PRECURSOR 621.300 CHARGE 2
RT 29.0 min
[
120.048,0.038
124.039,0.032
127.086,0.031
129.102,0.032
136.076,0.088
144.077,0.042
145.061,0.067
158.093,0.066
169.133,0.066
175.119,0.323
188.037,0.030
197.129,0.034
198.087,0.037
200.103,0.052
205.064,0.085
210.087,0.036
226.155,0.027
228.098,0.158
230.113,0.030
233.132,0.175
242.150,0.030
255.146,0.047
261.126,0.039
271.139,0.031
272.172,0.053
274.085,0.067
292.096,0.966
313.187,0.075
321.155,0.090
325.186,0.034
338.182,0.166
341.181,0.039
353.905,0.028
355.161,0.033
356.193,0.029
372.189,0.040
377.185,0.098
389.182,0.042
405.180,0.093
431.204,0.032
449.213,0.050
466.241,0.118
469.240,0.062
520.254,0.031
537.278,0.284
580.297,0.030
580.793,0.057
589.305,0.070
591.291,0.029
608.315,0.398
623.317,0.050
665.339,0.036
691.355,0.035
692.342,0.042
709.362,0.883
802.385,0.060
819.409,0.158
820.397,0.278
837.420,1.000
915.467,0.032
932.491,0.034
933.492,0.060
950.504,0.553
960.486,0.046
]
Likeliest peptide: SGM[+15.9949]IQTAAQYR
Confidence: very high
PTMs: oxidation on M3
Calculated mass: 1240.5870 Da
Share of listed intensity explained: 86%
Backbone bonds with an ion: 9 of 10
Protein: protein-tyrosine-phosphatase (PTSG_00947, F2TXY6)
Protein positions: 487-497
Taxon: Salpingoeca rosetta
Observed mass: 1240.585 Da
Order not fixed by the main ion series: S1-G2
Labelled peaks:
136.076 → imm(Y)
145.061 → b(2)
158.093 → y(1)-NH3
175.119 → y(1)
200.103 → int. AQ
205.064 → int. GM[+15.9949]
228.098 → b(3)-CH4SO
230.113 → int. QT
233.132 → int. M[+15.9949]I-CO
242.150 → int. IQ
261.126 → int. M[+15.9949]I
271.139 → int. AAQ
274.085 → b(3)-H2O
292.096 → b(3)
321.155 → y(2)-NH3
338.182 → y(2)
341.181 → b(4)-CH4SO
372.189 → int. QTAA
377.185 → a(4)
389.182 → int. M[+15.9949]IQ
405.180 → b(4)
449.213 → y(3)-NH3
466.241 → y(3)
469.240 → b(5)-CH4SO
520.254 → y(4)-NH3
537.278 → y(4)
589.305 → prec-CH4SO++
591.291 → y(5)-NH3
608.315 → y(5)
691.355 → y(6)-H2O
692.342 → y(6)-NH3
709.362 → y(6)
819.409 → y(7)-H2O
820.397 → y(7)-NH3
837.420 → y(7)
932.491 → y(8)-H2O
950.504 → y(8)

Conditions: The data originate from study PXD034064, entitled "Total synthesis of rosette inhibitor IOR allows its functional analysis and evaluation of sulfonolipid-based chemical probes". Digestion of the proteins employed trypsin.